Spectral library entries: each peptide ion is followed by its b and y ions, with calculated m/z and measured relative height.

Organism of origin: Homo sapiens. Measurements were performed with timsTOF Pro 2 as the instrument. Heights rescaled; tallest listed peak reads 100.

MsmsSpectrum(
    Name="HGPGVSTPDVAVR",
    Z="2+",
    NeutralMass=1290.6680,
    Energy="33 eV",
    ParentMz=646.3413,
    msms=[
    (345.224, 45, "y3"),
    (444.293, 64, "y4"),
    (448.230, 80, "b5"),
    (535.262, 86, "b6"),
    (636.310, 100, "b7"),
    (656.373, 37, "y6"),
    (757.420, 45, "y7"),
    (844.452, 60, "y8"),
    (848.390, 61, "b9"),
    (943.521, 15, "y9"),
    (1000.542, 36, "y10"),
    (1018.495, 23, "b11"),
    (1097.595, 89, "y11"),
    (1117.564, 48, "b12"),
    (1154.616, 70, "y12")
]
)

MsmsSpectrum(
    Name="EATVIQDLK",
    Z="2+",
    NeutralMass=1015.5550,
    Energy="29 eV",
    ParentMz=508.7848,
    msms=[
    (260.197, 8, "y2"),
    (302.135, 6, "b3"),
    (375.224, 1, "y3"),
    (401.203, 8, "b4"),
    (503.282, 32, "y4"),
    (514.287, 6, "b5"),
    (616.366, 100, "y5"),
    (642.346, 4, "b6"),
    (715.435, 39, "y6"),
    (757.373, 8, "b7"),
    (816.483, 22, "y7"),
    (887.520, 6, "y8")
]
)

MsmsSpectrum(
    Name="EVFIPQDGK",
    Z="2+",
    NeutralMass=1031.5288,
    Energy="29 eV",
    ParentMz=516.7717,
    msms=[
    (229.118, 34, "b2"),
    (319.161, 56, "y3"),
    (376.187, 21, "b3"),
    (447.220, 7, "y4"),
    (489.271, 10, "b4"),
    (544.273, 100, "y5"),
    (657.357, 11, "y6"),
    (804.425, 31, "y7"),
    (903.493, 17, "y8")
]
)

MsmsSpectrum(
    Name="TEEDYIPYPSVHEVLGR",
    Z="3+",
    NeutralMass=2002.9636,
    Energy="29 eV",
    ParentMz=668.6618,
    msms=[
    (231.098, 47, "b2"),
    (360.140, 34, "b3"),
    (475.167, 47, "b4"),
    (497.277, 57, "y9(2+)"),
    (627.336, 100, "y11(2+)"),
    (638.230, 41, "b5"),
    (683.878, 54, "y12(2+)"),
    (716.325, 40, "b12(2+)"),
    (751.314, 48, "b6"),
    (765.409, 92, "y13(2+)"),
    (887.444, 99, "y15(2+)"),
    (993.548, 52, "y9"),
    (1253.664, 32, "y11")
]
)

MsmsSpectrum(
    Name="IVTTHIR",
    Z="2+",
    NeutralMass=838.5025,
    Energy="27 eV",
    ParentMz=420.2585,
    msms=[
    (213.160, 4, "b2"),
    (288.203, 3, "y2"),
    (314.207, 1, "b3"),
    (425.262, 9, "y3"),
    (526.310, 19, "y4"),
    (552.314, 3, "b5"),
    (627.357, 100, "y5"),
    (665.398, 1, "b6"),
    (726.426, 38, "y6")
]
)

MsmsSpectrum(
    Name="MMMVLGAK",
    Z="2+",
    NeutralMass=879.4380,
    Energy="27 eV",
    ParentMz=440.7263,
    msms=[
    (275.171, 28, "y3"),
    (388.255, 88, "y4"),
    (487.324, 59, "y5"),
    (618.364, 50, "y6"),
    (749.405, 100, "y7")
]
)

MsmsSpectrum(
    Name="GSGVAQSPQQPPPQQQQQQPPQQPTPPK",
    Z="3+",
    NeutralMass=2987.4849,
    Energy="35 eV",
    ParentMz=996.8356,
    msms=[
    (244.166, 19, "y2"),
    (341.218, 42, "y3"),
    (495.274, 100, "y9(2+)"),
    (500.246, 47, "b6"),
    (539.319, 53, "y5"),
    (559.304, 32, "y10(2+)"),
    (587.278, 28, "b7"),
    (623.333, 55, "y11(2+)"),
    (667.377, 39, "y6"),
    (684.331, 41, "b8"),
    (751.392, 61, "y13(2+)"),
    (812.390, 56, "b9"),
    (815.421, 62, "y14(2+)"),
    (892.489, 16, "y8"),
    (927.977, 39, "y16(2+)"),
    (940.448, 89, "b10"),
    (976.503, 36, "y17(2+)"),
    (989.541, 47, "y9"),
    (1025.029, 81, "y18(2+)"),
    (1037.501, 17, "b11"),
    (1089.059, 36, "y19(2+)"),
    (1117.600, 8, "y10"),
    (1201.614, 36, "y21(2+)"),
    (1245.130, 59, "y22(2+)"),
    (1245.659, 21, "y11")
]
)

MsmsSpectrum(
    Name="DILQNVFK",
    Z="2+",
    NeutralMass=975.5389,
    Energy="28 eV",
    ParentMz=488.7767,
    msms=[
    (229.118, 13, "b2"),
    (294.181, 36, "y2"),
    (342.202, 18, "b3"),
    (393.250, 20, "y3"),
    (470.261, 12, "b4"),
    (507.293, 26, "y4"),
    (584.304, 3, "b5"),
    (635.351, 20, "y5"),
    (683.372, 16, "b6"),
    (748.435, 100, "y6"),
    (861.519, 12, "y7")
]
)

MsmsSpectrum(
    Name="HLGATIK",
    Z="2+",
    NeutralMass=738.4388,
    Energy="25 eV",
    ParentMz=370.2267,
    msms=[
    (251.150, 48, "b2"),
    (308.172, 53, "b3"),
    (432.282, 21, "y4"),
    (480.257, 16, "b5"),
    (489.303, 42, "y5"),
    (593.341, 35, "b6"),
    (602.387, 100, "y6")
]
)

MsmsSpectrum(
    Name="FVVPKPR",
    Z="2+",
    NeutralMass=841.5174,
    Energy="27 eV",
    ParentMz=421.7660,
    msms=[
    (247.144, 7, "b2"),
    (272.172, 5, "y2"),
    (346.213, 5, "b3"),
    (400.267, 5, "y3"),
    (497.319, 100, "y4"),
    (596.388, 54, "y5"),
    (695.456, 8, "y6")
]
)